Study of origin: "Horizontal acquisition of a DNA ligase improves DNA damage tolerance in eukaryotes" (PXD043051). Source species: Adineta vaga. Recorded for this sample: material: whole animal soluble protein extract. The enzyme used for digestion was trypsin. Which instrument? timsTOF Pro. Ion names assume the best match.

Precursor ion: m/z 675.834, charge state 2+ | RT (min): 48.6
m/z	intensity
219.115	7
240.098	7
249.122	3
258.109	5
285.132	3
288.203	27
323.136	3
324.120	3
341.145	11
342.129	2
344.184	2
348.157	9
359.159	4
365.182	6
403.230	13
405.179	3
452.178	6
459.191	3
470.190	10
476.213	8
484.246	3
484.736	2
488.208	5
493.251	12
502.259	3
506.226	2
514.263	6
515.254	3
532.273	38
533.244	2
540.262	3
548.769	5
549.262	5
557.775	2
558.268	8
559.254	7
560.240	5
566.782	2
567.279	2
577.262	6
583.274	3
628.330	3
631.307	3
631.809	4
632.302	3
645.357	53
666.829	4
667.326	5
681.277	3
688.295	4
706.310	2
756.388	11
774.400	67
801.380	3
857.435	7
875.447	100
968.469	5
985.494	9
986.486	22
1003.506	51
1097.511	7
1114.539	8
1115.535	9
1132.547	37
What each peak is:
m/z 288.203: y2 +LR
m/z 403.230: y3 +D
m/z 532.273: y4 +E
m/z 645.357: y5 +L
m/z 774.400: y6 +E
m/z 875.447: y7 +T
m/z 1003.506: y8 +Q
m/z 502.259: y8++
m/z 1132.547: y9 +E
m/z 566.782: y9++
m/z 219.115: b2 +AF
m/z 348.157: b3 +E
m/z 476.213: b4 +Q
m/z 577.262: b5 +T
m/z 706.310: b6 +E
m/z 514.263: y4-H2O
m/z 628.330: y5-NH3
m/z 756.388: y6-H2O
m/z 857.435: y7-H2O
m/z 985.494: y8-H2O
m/z 986.486: y8-NH3
m/z 493.251: y8-H2O++
m/z 1114.539: y9-H2O
m/z 557.775: y9-H2O++
m/z 558.268: y9-NH3++
m/z 631.307: y10-H2O++
m/z 459.191: b4-NH3
m/z 559.254: b5-H2O
m/z 560.240: b5-NH3
m/z 688.295: b6-H2O
m/z 801.380: b7-H2O
m/z 666.829: precursor-H2O++
m/z 240.098: int. EQ-H2O
m/z 258.109: int. EQ
m/z 341.145: int. EQT-H2O
m/z 344.184: int. TEL
m/z 359.159: int. EQT
m/z 405.179: int. FEQ
m/z 506.226: int. FEQT
m/z 567.279: y9++ isotope
m/z 631.809: y10-H2O++ isotope
m/z 667.326: precursor-H2O++ isotope
m/z 1115.535: y9-H2O isotope
Assignment: AFEQTELEDLR
Posterior probability: 99%
Mods: none; Monoisotopic mass: 1349.6463 Da; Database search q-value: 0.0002; Stretches of unproven order: A1-F2, L10-R11